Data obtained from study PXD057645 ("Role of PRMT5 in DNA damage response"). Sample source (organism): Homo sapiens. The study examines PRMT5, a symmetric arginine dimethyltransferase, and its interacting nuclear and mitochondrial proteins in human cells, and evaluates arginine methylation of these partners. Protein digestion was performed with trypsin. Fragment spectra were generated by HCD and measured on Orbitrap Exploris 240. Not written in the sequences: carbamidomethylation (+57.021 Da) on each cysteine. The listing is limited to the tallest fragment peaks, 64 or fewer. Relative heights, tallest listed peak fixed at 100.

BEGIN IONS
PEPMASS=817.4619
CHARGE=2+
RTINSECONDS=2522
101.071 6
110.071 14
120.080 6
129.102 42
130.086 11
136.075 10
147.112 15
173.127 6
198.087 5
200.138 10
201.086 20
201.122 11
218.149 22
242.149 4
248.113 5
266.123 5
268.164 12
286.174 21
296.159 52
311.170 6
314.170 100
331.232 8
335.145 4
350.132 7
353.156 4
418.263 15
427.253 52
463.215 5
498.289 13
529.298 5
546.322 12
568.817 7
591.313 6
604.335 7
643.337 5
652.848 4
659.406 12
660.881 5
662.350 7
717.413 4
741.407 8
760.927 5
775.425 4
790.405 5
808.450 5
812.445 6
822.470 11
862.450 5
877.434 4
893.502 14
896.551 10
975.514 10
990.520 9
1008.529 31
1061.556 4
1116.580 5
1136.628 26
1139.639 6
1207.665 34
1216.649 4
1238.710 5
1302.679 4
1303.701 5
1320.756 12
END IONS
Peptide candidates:
1. [Acetyl]-ASLLAKDAYLQSLAK (confidence 99%)
Elemental formula: C74H124N18O23
Calculated mass: 1632.9087 Da
Precursor error: +0.4 ppm
Cleavages seen: 14 of 14
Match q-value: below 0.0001
Source protein: Surfeit locus protein 6 (SURF6, O75683)
Peak assignments: 101.071 -> Q immonium, 129.102 -> y1-H2O, 130.086 -> y1-NH3, 136.075 -> Y immonium, 147.112 -> y1, 200.138 -> y2-H2O, 201.086 -> b2, 201.122 -> y2-NH3, 218.149 -> y2, 242.149 -> internal LQ, 286.174 -> a3, 296.159 -> b3-H2O, 314.170 -> b3, 331.232 -> y3, 350.132 -> internal DAY, 418.263 -> y4, 427.253 -> b4, 463.215 -> internal DAYL, 498.289 -> b5, 529.298 -> y5-NH3, 546.322 -> y5, 568.817 -> y10 2+, 604.335 -> y11 2+, 643.337 -> b12-H2O 2+, 659.406 -> y6, 660.881 -> y12 2+, 717.413 -> y13 2+, 741.407 -> b7, 760.927 -> y14 2+, 808.450 -> precursor-H2O 2+, 812.445 -> b8, 822.470 -> y7, 893.502 -> y8, 975.514 -> b9, 990.520 -> y9-H2O, 1008.529 -> y9, 1136.628 -> y10, 1207.665 -> y11, 1216.649 -> b11, 1303.701 -> b12, 1320.756 -> y12